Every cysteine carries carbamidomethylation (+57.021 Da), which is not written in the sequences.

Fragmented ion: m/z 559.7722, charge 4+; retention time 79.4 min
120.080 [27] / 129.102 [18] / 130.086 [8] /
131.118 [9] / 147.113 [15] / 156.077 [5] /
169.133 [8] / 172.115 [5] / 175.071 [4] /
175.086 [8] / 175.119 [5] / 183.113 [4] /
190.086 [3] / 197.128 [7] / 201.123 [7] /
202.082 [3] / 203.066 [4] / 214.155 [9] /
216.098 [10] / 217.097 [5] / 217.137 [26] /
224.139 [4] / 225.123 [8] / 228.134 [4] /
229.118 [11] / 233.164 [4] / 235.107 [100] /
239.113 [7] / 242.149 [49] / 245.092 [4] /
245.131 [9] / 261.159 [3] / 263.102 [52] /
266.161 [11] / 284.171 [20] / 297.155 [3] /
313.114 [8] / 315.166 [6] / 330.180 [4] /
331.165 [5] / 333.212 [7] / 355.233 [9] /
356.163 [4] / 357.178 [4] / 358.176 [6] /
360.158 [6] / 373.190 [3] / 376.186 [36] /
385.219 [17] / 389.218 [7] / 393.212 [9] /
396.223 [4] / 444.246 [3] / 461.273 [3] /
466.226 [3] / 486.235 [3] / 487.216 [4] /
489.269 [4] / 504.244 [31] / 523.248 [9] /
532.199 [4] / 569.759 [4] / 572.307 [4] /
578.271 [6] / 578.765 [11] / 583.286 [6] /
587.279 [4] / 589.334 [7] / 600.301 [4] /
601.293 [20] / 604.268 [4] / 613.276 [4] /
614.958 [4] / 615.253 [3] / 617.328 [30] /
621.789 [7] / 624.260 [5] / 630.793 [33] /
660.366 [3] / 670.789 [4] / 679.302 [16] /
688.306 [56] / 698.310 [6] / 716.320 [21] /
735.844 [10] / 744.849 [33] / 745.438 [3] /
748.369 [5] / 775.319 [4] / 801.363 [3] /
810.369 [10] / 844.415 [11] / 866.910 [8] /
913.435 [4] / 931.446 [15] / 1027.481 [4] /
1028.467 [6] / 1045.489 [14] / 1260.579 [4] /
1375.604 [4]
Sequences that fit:
1. DFLQLMIDSQNSKDSETHK (prob. 99%)
Mods: none
Theoretical neutral mass: 2235.0478 Da
Precursor mass error: +5.3 ppm
Intensity explained: 83%
Bond coverage: 16 of 18
From protein: Cytochrome P450 3A7 (CYP3A7, P24462)
Protein's organism: Homo sapiens
Measured neutral mass: 2235.060 Da
Assigned peaks:
- 120.080: imm F
- 129.102: y1-H2O
- 130.086: y1-NH3
- 147.113: y1
- 175.071: int DS-CO
- 201.123: int ID-CO
- 202.082: int NS
- 203.066: int DS
- 214.155: int LQ-CO
- 216.098: int SQ
- 217.137: int LM-CO
- 229.118: int ID
- 233.164: int FL-CO
- 235.107: a2
- 239.113: int TH
- 242.149: int LQ
- 245.092: b2-H2O
- 245.131: int LM
- 261.159: int FL
- 263.102: b2
- 266.161: y2-H2O
- 284.171: y2
- 355.233: int LQL
- 358.176: b3-H2O
- 360.158: int MID
- 373.190: int QLM
- 376.186: b3
- 385.219: y3
- 389.218: int FLQ
- 466.226: y8(2+)
- 486.235: b4-H2O
- 487.216: b4-NH3
- 504.244: b4
- 523.248: y9(2+)
- 578.271: y15(3+)
- 578.765: y10-NH3(2+)
- 583.286: y5-H2O
- 587.279: y10(2+)
- 589.334: a5
- 600.301: b5-NH3
- 601.293: y5
- 617.328: b5
- 621.789: y11-H2O(2+)
- 630.793: y11(2+)
- 679.302: y12-H2O(2+)
- 688.306: y12(2+)
- 698.310: y6-H2O
- 716.320: y6
- 735.844: y13-H2O(2+)
- 744.849: y13(2+)
- 748.369: b6
- 801.363: y14-H2O(2+)
- 810.369: y14(2+)
- 844.415: y7
- 866.910: y15(2+)
- 913.435: y8-H2O
- 931.446: y8
- 1027.481: y9-H2O
- 1028.467: y9-NH3
- 1045.489: y9
- 1260.579: y11
- 1375.604: y12

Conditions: The analysed material came from Homo sapiens. The sample: clinical group: histologically normal; time: fetal; material: liver; extract: basic reversed-phase peptide fractionation; method: basic reversed-phase fractionation, LTQ Orbitrap Elite; fraction: 25. Precursor fragmentation: HCD.